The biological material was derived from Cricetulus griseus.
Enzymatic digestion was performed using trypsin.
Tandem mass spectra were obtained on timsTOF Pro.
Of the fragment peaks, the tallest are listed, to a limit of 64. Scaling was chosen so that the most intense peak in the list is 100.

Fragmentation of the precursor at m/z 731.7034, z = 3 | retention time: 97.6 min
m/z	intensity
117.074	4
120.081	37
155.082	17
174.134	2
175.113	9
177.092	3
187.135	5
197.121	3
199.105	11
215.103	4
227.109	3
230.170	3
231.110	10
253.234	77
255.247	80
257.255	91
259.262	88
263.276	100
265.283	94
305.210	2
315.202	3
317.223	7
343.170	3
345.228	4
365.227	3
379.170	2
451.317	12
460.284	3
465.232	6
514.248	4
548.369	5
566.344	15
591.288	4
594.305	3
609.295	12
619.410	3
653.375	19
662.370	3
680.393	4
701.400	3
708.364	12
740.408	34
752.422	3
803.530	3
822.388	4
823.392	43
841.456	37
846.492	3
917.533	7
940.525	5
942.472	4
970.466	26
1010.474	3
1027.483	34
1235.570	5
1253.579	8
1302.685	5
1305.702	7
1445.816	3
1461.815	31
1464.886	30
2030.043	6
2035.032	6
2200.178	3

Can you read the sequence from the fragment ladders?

Precursor neutral mass is 2192.088 Da (m/z 731.7034, charge state 3+).

y series from the C-terminal end, starting value H2O + H+ (19.018):
y1 451.317: +432.299 = K(+304.21)
y2 566.344: +115.027 = D
y3 653.375: +87.031 = S
y4 740.408: +87.033 = S
y5 841.456: +101.048 = T
y6 940.525: +99.069 = V
From: last y ion; to: whole peptide (MH+); difference: 1252.57 = an unassigned stretch

b ladder, starting at 1.007 for a proton, read from the N-terminus:
b ion 609.295: +608.288 = an unassigned stretch
b ion 708.364: +99.069 = V
b ion 823.392: +115.028 = D
b ion 970.466: +147.074 = F
b ion 1027.483: +57.017 = G
b ion 1253.579: +226.096 = a gap that could be E + P

Together the steps give [gap 608.288]VDFG[gap 226.096]VTSSDK(+304.21), with each open stretch written as its mass.

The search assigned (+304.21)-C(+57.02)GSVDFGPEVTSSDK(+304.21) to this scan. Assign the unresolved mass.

(+304.21)-C(+57.02)GS accounts for the 608.288 gap (calc. 608.291).
PE accounts for the 226.096 gap (calc. 226.095).
Its calculated mass is 2192.092 Da, and the precursor gives 2192.088.

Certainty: very high, 99%
Peak identities: 451.32 -> y1, 566.34 -> y2, 653.38 -> y3, 740.41 -> y4, 841.46 -> y5, 940.53 -> y6, 609.30 -> b3, 708.36 -> b4, 823.39 -> b5, 970.47 -> b6, 1027.48 -> b7, 1253.58 -> b9, 591.29 -> b3-H2O, 1235.57 -> b9-H2O, 514.25 -> internal PEVTS, 120.08 -> imm F